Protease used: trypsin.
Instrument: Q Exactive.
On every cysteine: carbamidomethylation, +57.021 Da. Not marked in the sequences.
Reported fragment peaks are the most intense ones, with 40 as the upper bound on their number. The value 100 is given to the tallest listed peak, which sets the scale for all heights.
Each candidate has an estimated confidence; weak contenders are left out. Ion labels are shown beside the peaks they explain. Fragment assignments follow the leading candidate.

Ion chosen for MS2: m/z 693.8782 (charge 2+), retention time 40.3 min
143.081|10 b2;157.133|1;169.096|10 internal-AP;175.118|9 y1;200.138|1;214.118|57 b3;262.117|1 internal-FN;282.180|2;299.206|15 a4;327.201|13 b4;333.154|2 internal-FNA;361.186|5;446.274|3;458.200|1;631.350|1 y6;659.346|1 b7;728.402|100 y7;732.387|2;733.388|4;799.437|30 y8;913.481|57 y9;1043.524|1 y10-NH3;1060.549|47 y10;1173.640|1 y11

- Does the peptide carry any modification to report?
  No modification to report.

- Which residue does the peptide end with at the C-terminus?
  Arginine, symbol R.

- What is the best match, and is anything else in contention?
  AAALFNAPASQVAR
Conf.: 99%